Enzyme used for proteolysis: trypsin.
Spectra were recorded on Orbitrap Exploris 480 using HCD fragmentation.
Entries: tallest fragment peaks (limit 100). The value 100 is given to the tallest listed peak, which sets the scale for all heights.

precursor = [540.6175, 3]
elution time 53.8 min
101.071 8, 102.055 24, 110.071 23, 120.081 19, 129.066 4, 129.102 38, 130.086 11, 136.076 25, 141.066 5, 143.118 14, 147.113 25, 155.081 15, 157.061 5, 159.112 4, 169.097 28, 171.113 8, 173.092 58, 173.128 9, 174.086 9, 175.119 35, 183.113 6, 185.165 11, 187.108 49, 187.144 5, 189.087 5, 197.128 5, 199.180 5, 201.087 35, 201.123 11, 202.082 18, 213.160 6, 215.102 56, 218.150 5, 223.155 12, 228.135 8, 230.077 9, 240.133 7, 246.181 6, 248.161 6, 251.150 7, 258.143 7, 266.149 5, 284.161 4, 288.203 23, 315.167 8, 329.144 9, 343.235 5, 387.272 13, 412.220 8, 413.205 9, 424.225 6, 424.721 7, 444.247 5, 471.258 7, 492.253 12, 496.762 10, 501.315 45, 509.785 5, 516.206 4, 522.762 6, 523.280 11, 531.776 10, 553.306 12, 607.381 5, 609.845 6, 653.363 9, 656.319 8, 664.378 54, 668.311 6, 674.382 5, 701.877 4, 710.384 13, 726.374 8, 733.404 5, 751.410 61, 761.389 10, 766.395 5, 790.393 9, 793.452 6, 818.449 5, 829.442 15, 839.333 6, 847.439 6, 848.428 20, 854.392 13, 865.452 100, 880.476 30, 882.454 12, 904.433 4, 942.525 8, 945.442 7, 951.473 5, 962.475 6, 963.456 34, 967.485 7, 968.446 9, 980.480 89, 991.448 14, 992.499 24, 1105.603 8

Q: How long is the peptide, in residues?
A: It contains 15 residues.

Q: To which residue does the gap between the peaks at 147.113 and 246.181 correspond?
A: The step is 99.068; valine (V) has residue mass 99.068 and matches it.

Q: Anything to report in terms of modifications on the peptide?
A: No, nothing to report.

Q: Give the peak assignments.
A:
mz,ion
147.113,y1
246.181,y2
496.762,y9^2
1105.603,y10
553.306,y10^2
609.845,y11^2
653.363,y12^2
710.384,y13^2
201.087,b2
129.102,y1-18
130.086,y1-17
471.258,y4-18
701.877,y13-17^2
766.395,y14-17^2
173.092,a2
102.055,imm(E)
120.081,imm(F)

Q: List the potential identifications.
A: AENSLLGGFNKNEVK
Probability: 99%

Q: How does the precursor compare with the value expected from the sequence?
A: The m/z calculates to 540.6178, so the error is -0.5 ppm.

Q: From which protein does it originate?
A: Uncharacterized protein (DWZ32_22620, A0AB37M4B9, Bacteroides intestinalis), residues 974 to 988; it is shared, with other genes numbering 3.

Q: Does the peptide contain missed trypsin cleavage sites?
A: The chain stayed uncut after K11, which makes 1.

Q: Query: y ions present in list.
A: y1, y2, y9, y10, y11, y12 and y13.